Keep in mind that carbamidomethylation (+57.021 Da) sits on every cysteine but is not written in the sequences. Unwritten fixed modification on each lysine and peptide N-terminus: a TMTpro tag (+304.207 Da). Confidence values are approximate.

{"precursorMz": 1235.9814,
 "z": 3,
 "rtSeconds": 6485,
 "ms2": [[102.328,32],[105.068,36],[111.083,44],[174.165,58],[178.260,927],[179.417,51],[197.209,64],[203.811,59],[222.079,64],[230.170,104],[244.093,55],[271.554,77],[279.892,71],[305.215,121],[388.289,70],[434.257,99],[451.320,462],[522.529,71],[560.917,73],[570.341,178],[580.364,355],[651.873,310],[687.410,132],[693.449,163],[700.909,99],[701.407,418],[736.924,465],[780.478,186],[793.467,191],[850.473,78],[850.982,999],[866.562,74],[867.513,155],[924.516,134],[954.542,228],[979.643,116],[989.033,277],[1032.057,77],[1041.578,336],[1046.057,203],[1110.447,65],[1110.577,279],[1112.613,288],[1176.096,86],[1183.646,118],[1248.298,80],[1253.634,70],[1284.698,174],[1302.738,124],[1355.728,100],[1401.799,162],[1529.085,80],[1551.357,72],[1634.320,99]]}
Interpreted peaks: 451.320 y1 +K, 580.364 y2 +E, 693.449 y3 +L, 780.478 y4 +S, 867.513 y5 +S, 954.542 y6 +S, 1041.578 y7 +S, 1112.613 y8 +A, 1183.646 y9 +A, 1284.698 y10 +T, 1355.728 y11 +A, 434.257 b1 +E, 866.562 b2 +K, 979.643 b3 +L, 570.341 b4^2 +C, 1302.738 b5 +Y, 651.873 b5^2, 1401.799 b6 +V, 701.407 b6^2, 736.924 b7^2 +A, 793.467 b8^2 +L, 850.982 b9^2 +D, 924.516 b10^2 +F, 989.033 b11^2 +E, 1046.057 b12^2 +N, 1110.577 b13^2 +E, 1176.096 b14^2 +M, 1253.634 b16-17^2, 244.093 internal-EN, 305.215 cleaved tag
Sequences that fit:
1. EKLCYVALDFENEMATAASSSSLEK | 99%
Mods: only the fixed ones
Elemental formula: C143[13C]21H264N32[15N]6O53S2
Calculated monoisotopic mass: 3704.9099 Da
Mass error: +3.4 ppm
Explained intensity: 73%
Bond coverage: 24 of 24
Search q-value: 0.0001
Measured neutral mass: 3704.922 Da
Residues whose order the peaks leave open: none

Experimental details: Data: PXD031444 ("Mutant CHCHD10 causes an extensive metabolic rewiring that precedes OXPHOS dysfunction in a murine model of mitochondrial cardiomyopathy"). Organism: Mus musculus. Protein digestion was performed with trypsin. Recorded with HCD fragmentation (instrument: Orbitrap Fusion Lumos).